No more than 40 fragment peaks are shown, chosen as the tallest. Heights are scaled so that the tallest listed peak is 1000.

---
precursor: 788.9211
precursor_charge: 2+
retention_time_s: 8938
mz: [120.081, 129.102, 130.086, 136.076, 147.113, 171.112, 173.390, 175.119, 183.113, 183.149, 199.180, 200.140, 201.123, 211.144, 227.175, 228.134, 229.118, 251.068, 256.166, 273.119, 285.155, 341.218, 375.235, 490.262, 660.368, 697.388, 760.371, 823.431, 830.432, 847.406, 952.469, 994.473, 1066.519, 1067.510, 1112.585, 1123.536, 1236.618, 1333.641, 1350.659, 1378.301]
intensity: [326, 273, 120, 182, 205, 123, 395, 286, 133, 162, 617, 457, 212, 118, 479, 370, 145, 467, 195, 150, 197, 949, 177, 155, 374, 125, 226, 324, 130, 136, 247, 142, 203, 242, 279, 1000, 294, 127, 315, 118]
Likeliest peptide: LINLGNEYGLDLSR (99%)
Mods: none
Formula: C69H113N19O23
Theoretical neutral mass: 1575.8257 Da
Share of listed intensity explained: 66%
Cleavages seen: 10 of 13
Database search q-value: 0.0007
Measured neutral mass: 1575.828 Da
Peaks accounted for: [(1123.536, "y10"), (341.218, "b3"), (199.180, "a2"), (227.175, "b2"), (200.140, "IN-CO internal"), (660.368, "y6"), (228.134, "IN internal"), (823.431, "y7"), (1350.659, "y12"), (1236.618, "y11"), (175.119, "y1"), (952.469, "y8"), (201.123, "LS internal"), (1066.519, "y9"), (285.155, "NLG internal"), (136.076, "imm(Y)"), (375.235, "y3"), (490.262, "y4"), (229.118, "LD internal"), (183.113, "LS-H2O internal"), (1333.641, "y12-NH3"), (171.112, "LG internal")]

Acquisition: The sample: organism: human gut microbiota; material: fecal microbes (stool). Enzyme used for proteolysis: trypsin. Fragmentation by HCD; spectra measured on Orbitrap Fusion.